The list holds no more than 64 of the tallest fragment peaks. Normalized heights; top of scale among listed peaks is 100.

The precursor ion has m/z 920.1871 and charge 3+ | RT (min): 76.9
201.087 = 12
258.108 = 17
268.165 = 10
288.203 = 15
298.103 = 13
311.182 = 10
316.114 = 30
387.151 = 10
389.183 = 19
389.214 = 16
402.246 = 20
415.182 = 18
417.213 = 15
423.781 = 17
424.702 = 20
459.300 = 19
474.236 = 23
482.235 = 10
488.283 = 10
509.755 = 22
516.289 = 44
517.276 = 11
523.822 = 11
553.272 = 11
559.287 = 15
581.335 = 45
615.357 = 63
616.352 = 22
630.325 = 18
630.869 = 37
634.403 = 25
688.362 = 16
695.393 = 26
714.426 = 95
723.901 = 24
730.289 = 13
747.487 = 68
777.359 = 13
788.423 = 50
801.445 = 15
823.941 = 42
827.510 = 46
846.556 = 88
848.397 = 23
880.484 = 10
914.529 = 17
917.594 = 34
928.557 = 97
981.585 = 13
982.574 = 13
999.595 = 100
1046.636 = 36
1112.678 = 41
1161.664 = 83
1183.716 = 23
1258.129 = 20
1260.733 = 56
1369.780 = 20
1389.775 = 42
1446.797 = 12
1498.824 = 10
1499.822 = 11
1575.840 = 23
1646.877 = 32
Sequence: (+26.02)-AGRPLLIVAEDVEGEALATLVVNNIR (prob. 0.40)
Precursor neutral mass: 2757.539 Da
Peak labels: [(201.087, "int(AE)"), (258.108, "int(GEA)"), (288.203, "y2"), (298.103, "int(AED-H2O)"), (311.182, "b3"), (316.114, "int(AED)"), (387.151, "int(EGEA)"), (402.246, "y3"), (415.182, "int(VAED)"), (423.781, "b8++"), (459.300, "b9++"), (516.289, "y4"), (523.822, "b10++"), (581.335, "b11++"), (615.357, "y5"), (630.869, "b12++"), (634.403, "b6"), (695.393, "b13++"), (714.426, "y6"), (723.901, "b14++"), (747.487, "b7"), (788.423, "b15++"), (823.941, "b16++"), (827.510, "y7"), (846.556, "b8"), (880.484, "b17++"), (917.594, "b9"), (928.557, "y8"), (981.585, "y9-H2O"), (982.574, "y9-NH3"), (999.595, "y9"), (1046.636, "b10"), (1112.678, "y10"), (1161.664, "b11"), (1183.716, "y11"), (1260.733, "b12"), (1369.780, "y13"), (1389.775, "b13"), (1446.797, "b14"), (1498.824, "y14"), (1499.822, "y14 13C"), (1575.840, "b15"), (1646.877, "b16")]

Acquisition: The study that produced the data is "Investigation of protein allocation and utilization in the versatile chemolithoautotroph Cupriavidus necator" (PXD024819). The specimen is from Cupriavidus necator H16. Recorded for this sample: strain: H16 (DSM 428); genome: GCA_000009285.2; material: whole cells; setting: chemostat steady state; medium: minimal medium, ammonium limitation (fructose carbon source); dilution rate: 0.20 per hour. Digestion enzyme: trypsin. Mass spectrometer Q Exactive HF, fragmentation HCD.